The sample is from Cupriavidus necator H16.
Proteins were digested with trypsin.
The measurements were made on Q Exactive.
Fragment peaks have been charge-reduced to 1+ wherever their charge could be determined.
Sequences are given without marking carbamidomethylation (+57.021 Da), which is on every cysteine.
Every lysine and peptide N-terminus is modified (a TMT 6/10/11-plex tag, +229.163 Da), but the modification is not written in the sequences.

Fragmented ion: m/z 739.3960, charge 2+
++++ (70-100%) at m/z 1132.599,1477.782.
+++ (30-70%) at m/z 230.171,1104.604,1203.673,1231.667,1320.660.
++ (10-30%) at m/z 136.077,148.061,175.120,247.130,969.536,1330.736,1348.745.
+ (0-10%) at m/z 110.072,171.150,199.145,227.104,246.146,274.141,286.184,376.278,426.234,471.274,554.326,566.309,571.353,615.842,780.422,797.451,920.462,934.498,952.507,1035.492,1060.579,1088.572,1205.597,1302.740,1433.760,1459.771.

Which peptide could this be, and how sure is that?
  GAGRPEATYVVE, 99%

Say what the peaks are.
imm. Y: 136.077
y_1: 148.061
cleaved tag: 230.171
y_2: 247.130
b_7-NH3²⁺: 426.234
b_4-NH3: 554.326
b_4: 571.353
b_6-NH3: 780.422
b_6: 797.451
b_8-NH3: 952.507
b_8: 969.536
a_9: 1104.604
b_9: 1132.599
a_10: 1203.673
b_10: 1231.667
a_11: 1302.740
b_11: 1330.736
prec: 1477.782

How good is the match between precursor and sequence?
Computed m/z 739.3961, giving -0.1 ppm error.

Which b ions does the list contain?
b4, b6, b8, b9, b10 and b11.